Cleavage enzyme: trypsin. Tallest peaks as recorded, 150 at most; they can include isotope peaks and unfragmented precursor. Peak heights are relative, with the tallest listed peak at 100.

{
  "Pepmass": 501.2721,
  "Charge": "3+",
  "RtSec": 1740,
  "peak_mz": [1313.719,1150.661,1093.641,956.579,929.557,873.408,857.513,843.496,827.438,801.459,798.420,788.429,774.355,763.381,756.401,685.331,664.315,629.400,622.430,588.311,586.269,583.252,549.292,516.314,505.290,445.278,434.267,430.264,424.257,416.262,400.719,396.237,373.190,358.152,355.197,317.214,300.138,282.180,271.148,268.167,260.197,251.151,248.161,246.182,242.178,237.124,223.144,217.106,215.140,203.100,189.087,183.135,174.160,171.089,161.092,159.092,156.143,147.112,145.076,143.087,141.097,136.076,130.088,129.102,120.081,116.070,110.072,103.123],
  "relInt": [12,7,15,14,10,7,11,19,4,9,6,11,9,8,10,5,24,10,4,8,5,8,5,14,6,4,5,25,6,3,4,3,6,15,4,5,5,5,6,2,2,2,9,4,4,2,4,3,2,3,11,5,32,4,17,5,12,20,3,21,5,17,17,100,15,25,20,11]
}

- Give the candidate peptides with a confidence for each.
  STYGHIDVLAQAVK (confident, 99%)

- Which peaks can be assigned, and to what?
  110.072 = imm(H), 129.102 = y1-H2O, 130.088 = y1-NH3, 136.076 = imm(Y), 147.112 = y1, 161.092 = a2, 189.087 = b2, 223.144 = y4++, 246.182 = y2, 317.214 = y3, 358.152 = internal YGH, 445.278 = y4, 516.314 = y5, 629.400 = y6, 774.355 = b7, 843.496 = y8, 873.408 = b8, 956.579 = y9, 1093.641 = y10, 1150.661 = y11, 1313.719 = y12

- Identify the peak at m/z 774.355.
  The ion at m/z 774.355 is b7, corresponding to the first 7 residues (STYGHID), charge 1+.

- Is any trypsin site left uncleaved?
  None.